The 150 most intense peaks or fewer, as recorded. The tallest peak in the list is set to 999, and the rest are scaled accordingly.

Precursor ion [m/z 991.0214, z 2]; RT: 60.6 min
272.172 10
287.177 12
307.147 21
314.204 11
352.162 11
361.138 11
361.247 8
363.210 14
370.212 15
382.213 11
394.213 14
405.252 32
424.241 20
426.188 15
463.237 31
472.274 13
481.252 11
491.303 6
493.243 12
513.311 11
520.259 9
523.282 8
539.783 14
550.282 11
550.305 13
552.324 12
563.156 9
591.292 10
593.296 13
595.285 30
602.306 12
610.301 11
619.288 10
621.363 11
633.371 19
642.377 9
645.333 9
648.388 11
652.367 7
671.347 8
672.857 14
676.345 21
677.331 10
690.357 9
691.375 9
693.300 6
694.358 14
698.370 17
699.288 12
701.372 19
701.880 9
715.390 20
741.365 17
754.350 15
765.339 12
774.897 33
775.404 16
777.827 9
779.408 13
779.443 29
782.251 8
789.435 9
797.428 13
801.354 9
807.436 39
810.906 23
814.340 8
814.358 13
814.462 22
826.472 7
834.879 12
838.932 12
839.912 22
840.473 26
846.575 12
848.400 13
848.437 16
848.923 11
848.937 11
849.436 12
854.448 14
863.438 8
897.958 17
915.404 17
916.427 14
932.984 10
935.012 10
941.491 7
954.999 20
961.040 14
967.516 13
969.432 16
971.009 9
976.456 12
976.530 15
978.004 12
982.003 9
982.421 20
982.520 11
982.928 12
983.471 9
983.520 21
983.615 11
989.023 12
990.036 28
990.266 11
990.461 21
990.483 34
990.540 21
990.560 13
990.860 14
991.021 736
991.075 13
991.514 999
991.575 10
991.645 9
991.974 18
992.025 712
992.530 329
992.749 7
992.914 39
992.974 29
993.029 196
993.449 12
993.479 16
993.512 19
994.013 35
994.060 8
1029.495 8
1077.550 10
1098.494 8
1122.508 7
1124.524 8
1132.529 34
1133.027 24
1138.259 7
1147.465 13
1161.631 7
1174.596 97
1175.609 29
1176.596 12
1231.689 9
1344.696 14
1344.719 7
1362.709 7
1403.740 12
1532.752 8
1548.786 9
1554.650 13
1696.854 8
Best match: VSVFFGGLPTKNDEETLK
Confidence: 99%
Modifications: none
Calculated mass: 1980.0204 Da
Matched intensity: 45%
Residues the ladder does not order: T10-K11, N12-D13, T16-K18
Peak identities: 361.247 y3, 394.213 int. VFF, 472.274 y4-H2O, 602.306 y5-NH3, 672.857 y12++, 676.345 b7-H2O, 694.358 b7, 701.372 y13++, 774.897 y14++, 775.404 y14++ 13C, 779.443 a8, 789.435 b8-H2O, 807.436 b8, 810.906 b15++, 839.912 y15-NH3++, 848.400 y7, 848.437 y15++, 848.937 y15++ 13C, 849.436 y15++ 13C2, 897.958 y16++, 932.984 y17-NH3++, 941.491 y17++, 982.003 parent-H2O++, 982.520 parent-NH3++, 991.021 parent++, 991.514 parent++ 13C, 1077.550 y9, 1174.596 y10, 1175.609 y10 13C, 1344.696 y12, 1362.709 b13, 1548.786 y14

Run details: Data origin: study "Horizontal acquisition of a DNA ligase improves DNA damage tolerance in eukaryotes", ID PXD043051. The biological material was derived from Adineta vaga. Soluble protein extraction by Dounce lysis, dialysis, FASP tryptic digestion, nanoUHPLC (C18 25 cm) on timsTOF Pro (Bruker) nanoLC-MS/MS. Conditions of this sample: material: whole animal soluble protein extract. The digestion used trypsin. Instrument: timsTOF Pro.